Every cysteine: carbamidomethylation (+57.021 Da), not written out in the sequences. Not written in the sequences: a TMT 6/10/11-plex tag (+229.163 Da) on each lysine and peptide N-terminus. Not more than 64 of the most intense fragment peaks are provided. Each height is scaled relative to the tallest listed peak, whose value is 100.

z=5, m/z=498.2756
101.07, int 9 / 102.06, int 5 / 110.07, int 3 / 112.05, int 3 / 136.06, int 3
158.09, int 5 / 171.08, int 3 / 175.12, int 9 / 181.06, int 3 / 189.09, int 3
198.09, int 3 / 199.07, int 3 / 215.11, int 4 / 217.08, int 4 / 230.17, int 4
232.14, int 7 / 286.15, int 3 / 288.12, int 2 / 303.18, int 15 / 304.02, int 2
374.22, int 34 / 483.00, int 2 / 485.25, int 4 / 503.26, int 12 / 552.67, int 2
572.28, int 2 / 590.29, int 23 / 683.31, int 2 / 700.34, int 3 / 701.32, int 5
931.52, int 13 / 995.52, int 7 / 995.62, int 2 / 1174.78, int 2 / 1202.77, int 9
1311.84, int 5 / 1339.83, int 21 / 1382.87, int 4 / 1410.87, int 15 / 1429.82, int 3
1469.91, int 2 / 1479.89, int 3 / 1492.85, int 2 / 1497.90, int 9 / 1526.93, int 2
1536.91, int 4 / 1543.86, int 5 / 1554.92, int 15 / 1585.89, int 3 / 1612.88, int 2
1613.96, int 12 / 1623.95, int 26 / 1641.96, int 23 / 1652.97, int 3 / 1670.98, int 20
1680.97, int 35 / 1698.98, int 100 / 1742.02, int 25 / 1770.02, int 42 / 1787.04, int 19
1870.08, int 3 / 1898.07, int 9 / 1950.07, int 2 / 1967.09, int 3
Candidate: KEKEHASGSGAQSEAAGR
Probability correct: 99%
PTMs: only the fixed ones | Molecular formula: C95[13C]12H178N29[15N]3O35 | Mass error: -1.2 ppm | Bonds covered: 14 of 17 | From protein: Nuclear mitotic apparatus protein 1 (NUMA1, Q14980) | Protein positions: 1097-1114 | Protein's organism: Homo sapiens | Order taken from the database: K1-E4
Peaks accounted for: 101.07: immonium Q; 102.06: immonium E; 110.07: immonium H; 158.09: y1-NH3; 175.12: y1; 189.09: internal SE-CO; 199.07: internal SE-H2O; 215.11: y2-NH3; 217.08: internal SE; 230.17: cleaved tag; 232.14: y2; 286.15: y3-NH3; 288.12: internal SEA; 303.18: y3; 374.22: y4; 485.25: y5-H2O; 503.26: y5; 572.28: y6-H2O; 590.29: y6; 700.34: y7-H2O; 701.32: y7-NH3; 1174.78: a4; 1202.77: b4; 1311.84: a5; 1339.83: b5; 1382.87: a6; 1410.87: b6; 1469.91: a7; 1479.89: b7-H2O; 1497.90: b7; 1526.93: a8; 1536.91: b8-H2O; 1554.92: b8; 1613.96: a9; 1623.95: b9-H2O; 1641.96: b9; 1670.98: a10; 1680.97: b10-H2O; 1698.98: b10; 1742.02: a11; 1770.02: b11; 1870.08: a12; 1898.07: b12; 1967.09: b13-H2O

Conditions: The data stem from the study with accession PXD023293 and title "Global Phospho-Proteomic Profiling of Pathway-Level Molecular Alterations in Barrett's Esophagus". Species sampled: Homo sapiens. The protein sample was treated with trypsin for digestion. Acquisition instrument: Q Exactive HF-X. Charge deconvolution was applied to those fragments whose charge was readable.